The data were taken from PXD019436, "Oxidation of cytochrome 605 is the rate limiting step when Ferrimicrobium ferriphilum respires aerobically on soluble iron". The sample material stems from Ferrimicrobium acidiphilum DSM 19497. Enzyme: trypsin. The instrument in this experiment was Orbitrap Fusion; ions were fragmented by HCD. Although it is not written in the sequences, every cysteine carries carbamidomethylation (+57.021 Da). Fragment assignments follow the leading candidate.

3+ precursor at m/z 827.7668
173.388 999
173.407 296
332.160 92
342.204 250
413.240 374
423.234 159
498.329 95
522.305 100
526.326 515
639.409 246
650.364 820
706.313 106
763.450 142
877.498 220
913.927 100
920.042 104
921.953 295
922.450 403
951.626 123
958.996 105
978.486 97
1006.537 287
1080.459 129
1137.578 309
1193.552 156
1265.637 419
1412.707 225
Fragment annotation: 342.204 b3, 413.240 internal DLLA, 423.234 y3, 498.329 a5, 522.305 y4, 526.326 b5, 639.409 b6, 650.364 y6, 763.450 y7, 877.498 y8, 921.953 y17(2+), 922.450 y17(2+)+i, 978.486 y18(2+), 1006.537 y9, 1137.578 y10, 1265.637 y12, 1412.707 y13
Matches: {"LDLLAIPDFAFGAMENLGAVTFR": "firm"}
PTMs: none | Chemical formula: C115H177N27O32S | Theoretical neutral mass: 2480.2774 Da | Backbone bonds with an ion: 12 of 22 | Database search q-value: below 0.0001 | Species: Ferrimicrobium acidiphilum | Observed mass: 2480.279 Da | Order taken from the database: L1-L3, L4-A5, P7-A10, G12-A13, G18-A19, T21-R23